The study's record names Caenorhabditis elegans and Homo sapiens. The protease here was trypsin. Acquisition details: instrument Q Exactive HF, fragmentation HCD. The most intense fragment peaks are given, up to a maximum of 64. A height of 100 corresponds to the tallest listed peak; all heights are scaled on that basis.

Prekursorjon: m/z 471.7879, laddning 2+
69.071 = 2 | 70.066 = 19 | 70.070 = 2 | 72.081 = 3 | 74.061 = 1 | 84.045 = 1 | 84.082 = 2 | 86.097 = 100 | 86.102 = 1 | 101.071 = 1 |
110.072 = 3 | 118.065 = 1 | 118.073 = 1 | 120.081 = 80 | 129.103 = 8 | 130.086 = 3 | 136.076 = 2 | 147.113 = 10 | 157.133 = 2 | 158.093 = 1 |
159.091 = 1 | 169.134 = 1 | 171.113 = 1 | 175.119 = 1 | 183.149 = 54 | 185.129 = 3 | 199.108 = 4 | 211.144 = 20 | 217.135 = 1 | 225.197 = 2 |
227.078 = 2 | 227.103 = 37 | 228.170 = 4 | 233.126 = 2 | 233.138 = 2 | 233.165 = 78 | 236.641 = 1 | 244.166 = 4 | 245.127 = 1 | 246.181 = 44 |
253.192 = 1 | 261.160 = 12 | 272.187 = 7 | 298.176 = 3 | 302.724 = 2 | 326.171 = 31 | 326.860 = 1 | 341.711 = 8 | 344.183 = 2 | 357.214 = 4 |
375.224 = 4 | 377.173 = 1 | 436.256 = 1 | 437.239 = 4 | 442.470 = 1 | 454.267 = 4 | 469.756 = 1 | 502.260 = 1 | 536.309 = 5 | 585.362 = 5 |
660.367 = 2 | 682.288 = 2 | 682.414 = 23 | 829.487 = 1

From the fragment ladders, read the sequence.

Charge 2+ and m/z 471.7879 put the neutral mass of the precursor at 941.561 Da.

y series, read from the C-terminus, beginning at water plus a proton (19.018):
y1 147.113: +128.095 = K
y2 246.181: +99.068 = V
y3 375.224: +129.043 = E
y5 585.362: +210.138 = a gap that fits L/I + P (order open)
y6 682.414: +97.052 = P
y7 829.487: +147.073 = F
Taking the last y ion from MH+ leaves 113.08 = L/I

Reading, N- to C-terminus: LFP(210.138 Da)EVK (unresolved stretches are given as masses). Read L as L or I.

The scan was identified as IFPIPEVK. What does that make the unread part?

IP accounts for the 210.138 gap (calc. 210.137).
The peptide's calculated mass is 941.559 Da.

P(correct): 99%
Assignments:
86.097: imm(L/I)
120.081: imm(F)
233.165: a2
183.149: int PI-CO
246.181: y2
227.103: int PE
326.171: int PEV
682.414: y6
211.144: int PI
70.066: imm(P)
261.160: b2
147.113: y1
341.711: y6²⁺
129.103: y1-H2O
585.362: y5
536.309: int PIPEV
357.214: y3-H2O
199.108: int PE-CO
228.170: y2-H2O
454.267: y4-H2O
437.239: int PIPE
375.224: y3
72.081: imm(V)
130.086: y1-NH3
84.082: imm(K-NH3)
829.487: y7
217.135: int FP-CO
245.127: int FP
236.641: y4²⁺
84.045: imm(E-H2O)